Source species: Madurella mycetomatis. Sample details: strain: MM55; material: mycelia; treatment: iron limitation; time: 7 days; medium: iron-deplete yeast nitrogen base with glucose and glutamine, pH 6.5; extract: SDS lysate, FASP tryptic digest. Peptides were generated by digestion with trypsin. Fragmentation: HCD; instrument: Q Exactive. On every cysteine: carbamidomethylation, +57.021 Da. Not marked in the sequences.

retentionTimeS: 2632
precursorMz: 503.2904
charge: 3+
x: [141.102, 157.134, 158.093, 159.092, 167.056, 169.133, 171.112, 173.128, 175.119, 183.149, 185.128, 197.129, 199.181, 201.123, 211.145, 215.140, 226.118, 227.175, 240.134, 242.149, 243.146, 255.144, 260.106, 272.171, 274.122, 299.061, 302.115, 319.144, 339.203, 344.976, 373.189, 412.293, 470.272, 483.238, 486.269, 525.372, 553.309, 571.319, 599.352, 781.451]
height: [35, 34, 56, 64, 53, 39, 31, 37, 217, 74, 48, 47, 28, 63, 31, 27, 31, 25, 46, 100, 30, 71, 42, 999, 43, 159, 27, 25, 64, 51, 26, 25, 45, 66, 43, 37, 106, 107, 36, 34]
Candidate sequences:
- NKGGLTPLQLVDPR (0.99)
PTMs: none; Molecular formula: C66H114N20O20; Precursor mass error: -1.6 ppm; Explained intensity: 69%; Backbone bonds with an ion: 8 of 13; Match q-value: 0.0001; Protein match: Ankyrin repeat domain-containing protein 1 (MMYC01_203871, A0A175W7L1); Taxon: Madurella mycetomatis; Neutral mass: 1506.849 Da
Peak assignments:
m/z 175.12: y1
m/z 272.17: y2
m/z 486.27: y4
m/z 599.35: y5
m/z 243.15: b2
m/z 470.27: b5
m/z 571.32: b6
m/z 781.45: b8
m/z 158.09: y1-NH3
m/z 255.14: y2-NH3
m/z 226.12: b2-NH3
m/z 553.31: b6-H2O
m/z 171.11: int GL
m/z 183.15: int PL-CO
m/z 197.13: int LT-H2O
m/z 211.15: int PL
m/z 215.14: int LT
m/z 242.15: int LQ
m/z 339.20: int PLQ